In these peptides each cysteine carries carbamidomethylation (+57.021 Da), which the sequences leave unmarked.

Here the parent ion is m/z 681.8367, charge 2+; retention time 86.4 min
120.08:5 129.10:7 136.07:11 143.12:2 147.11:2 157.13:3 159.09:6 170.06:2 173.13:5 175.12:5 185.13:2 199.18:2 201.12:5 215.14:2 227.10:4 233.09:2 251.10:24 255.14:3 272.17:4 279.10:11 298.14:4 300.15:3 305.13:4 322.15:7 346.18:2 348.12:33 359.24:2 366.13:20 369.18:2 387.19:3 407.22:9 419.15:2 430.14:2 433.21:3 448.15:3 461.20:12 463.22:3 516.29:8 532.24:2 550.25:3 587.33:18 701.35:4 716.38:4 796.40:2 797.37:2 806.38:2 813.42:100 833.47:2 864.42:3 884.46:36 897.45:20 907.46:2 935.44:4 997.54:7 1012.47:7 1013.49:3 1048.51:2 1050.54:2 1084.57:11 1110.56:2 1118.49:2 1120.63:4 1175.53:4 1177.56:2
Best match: DYSLAPEAPFPR
Chance of being right: 99%
Elemental formula: C63H91N15O19
Intensity explained: 73%
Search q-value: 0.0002
Source protein: Hormone-sensitive lipase (LIPE, Q05469)
Protein positions: 682-693
Taxon: Homo sapiens
Precursor neutral mass: 1361.659 Da
Cleavage: one end was not made by the enzyme
Order taken from the database: D1-Y2, P9-F10
Peak assignments:
813.42: y7
884.46: y8
348.12: b3-H2O
251.10: a2
366.13: b3
587.33: y5
461.20: b4-H2O
279.10: b2
136.07: imm(Y)
1084.57: y10
407.22: y7++
516.29: y4
997.54: y9
201.12: int(SL)
173.13: int(SL-CO)
175.12: y1
120.08: imm(F)
716.38: y6
298.14: int(APE)
227.10: int(PE)
272.17: y2
550.25: b5
255.14: y2-NH3
157.13: int(LA-CO)
185.13: int(LA)
796.40: y7-NH3
369.18: int(APEA)
532.24: b5-H2O

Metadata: Sample species: Homo sapiens. Recorded for this sample: material: retinal pigment epithelium, organelle-enriched fraction; clinical group: early AMD (Minnesota Grading System stage 2). Proteins were subjected to digestion with trypsin. Run on Orbitrap Fusion Lumos.